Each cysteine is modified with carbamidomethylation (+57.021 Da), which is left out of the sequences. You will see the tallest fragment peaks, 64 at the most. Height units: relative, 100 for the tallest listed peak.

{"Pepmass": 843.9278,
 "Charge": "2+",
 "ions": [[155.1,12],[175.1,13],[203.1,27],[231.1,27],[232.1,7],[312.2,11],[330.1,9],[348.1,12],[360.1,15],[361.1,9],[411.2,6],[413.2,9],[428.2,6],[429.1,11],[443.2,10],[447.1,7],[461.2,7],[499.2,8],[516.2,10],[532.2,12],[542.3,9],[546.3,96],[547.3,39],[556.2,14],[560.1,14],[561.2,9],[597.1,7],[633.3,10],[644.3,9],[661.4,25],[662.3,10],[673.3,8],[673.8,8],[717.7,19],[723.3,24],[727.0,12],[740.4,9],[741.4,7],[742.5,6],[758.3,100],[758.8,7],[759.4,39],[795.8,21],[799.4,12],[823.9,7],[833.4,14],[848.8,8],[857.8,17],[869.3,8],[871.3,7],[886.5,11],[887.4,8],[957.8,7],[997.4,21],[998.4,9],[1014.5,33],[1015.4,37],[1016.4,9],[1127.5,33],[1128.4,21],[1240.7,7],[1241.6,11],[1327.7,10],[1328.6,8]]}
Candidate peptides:
  VMESLIQQPN(deam)GKGER [0.95]
Chemical formula: C70H119N21O25S; Precursor error: +0.2 ppm; Matched intensity: 58%; Cleavages seen: 10 of 14; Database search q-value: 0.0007; Protein match: Carboxysome assembly protein CcmM (Tery_3849, Q10XY3); Position in protein: 536-550; Protein's organism: Trichodesmium erythraeum; Observed mass: 1685.841 Da; Order taken from the database: V1-M2, G11-E14
Peak assignments:
175.1 → y1
203.1 → a2
231.1 → b2
360.1 → b3
429.1 → b4-H2O
447.1 → b4
532.2 → a5
542.3 → b5-H2O
546.3 → y5
547.3 → y5 isotope
560.1 → b5
644.3 → y6-NH3
661.4 → y6
662.3 → y6 isotope
673.3 → b6
740.4 → y7-H2O
758.3 → y7
869.3 → y8-NH3
886.5 → y8
887.4 → y8 isotope
997.4 → y9-NH3
998.4 → y9-NH3 isotope
1014.5 → y9
1127.5 → y10
1128.4 → y10 isotope
1240.7 → y11
1327.7 → y12
1328.6 → y12 isotope

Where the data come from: Sample species: Trichodesmium erythraeum IMS101. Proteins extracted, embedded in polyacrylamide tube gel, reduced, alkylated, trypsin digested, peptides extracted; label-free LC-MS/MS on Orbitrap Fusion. The sample: strain: IMS101. Cleavage enzyme: trypsin. Measured on Orbitrap Fusion. MS2 resolution: low (0.5 m/z tolerance).